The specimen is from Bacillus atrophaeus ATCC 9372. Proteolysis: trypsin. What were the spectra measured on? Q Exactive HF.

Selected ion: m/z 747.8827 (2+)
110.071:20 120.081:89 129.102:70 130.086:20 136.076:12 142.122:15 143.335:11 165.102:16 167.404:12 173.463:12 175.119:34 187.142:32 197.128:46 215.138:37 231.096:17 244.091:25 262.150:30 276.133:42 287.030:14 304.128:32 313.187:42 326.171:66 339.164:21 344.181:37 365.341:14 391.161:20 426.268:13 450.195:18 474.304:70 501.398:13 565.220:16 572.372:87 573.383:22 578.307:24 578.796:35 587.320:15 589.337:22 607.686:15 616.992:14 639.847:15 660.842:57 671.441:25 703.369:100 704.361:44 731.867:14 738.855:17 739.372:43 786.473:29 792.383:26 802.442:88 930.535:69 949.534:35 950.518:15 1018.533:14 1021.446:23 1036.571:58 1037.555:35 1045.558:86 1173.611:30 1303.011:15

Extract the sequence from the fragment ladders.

Converting the precursor at m/z 747.8827 (2+) to neutral mass gives 1493.751 Da.

y ladder from the C-terminus, baseline water + proton = 19.018:
y1 175.119: +156.101 = R
y2 262.150: +87.031 = S
y4 474.304: +212.154 = tentatively L/I + V, order unknown
y5 589.337: +115.033 = D
y6 703.369: +114.032 = N
y7 802.442: +99.073 = V
y8 930.535: +128.093 = K
y9 1045.558: +115.023 = D
y10 1173.611: +128.053 = Q
Final y -> MH+: 321.15 = residues not identified by this step

For the b series, read from the N-terminus and start from a proton (1.007):
b? 450.195: +449.188 = residues not identified by this step
b? 565.220: +115.025 = D
b? 792.383: +227.163 = tentatively K + V, order unknown
b? 1021.446: +229.063 = tentatively D + N, order unknown

So far the sequence reads [321.15]QDKVND[212.154]SR, with masses in place of the unread parts.

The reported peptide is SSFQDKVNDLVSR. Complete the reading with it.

- SSF: calculated 321.132, observed 321.15
- LV: calculated 212.152, observed 212.154
Its calculated mass is 1493.747 Da, and the precursor gives 1493.751.

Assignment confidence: 99%
Assigned peaks: 120.081 = imm. F, 175.119 = y1, 244.091 = QD internal, 262.150 = y2, 276.133 = FQ internal, 304.128 = b3-H2O, 391.161 = FQD internal, 450.195 = b4, 474.304 = y4, 565.220 = b5, 578.307 = y10-H2O^2, 578.796 = y10-NH3^2, 587.320 = y10^2, 589.337 = y5, 660.842 = y11^2, 703.369 = y6, 704.361 = y12^2, 739.372 = p-NH3^2, 792.383 = b7, 802.442 = y7, 930.535 = y8, 1021.446 = b9, 1045.558 = y9, 1173.611 = y10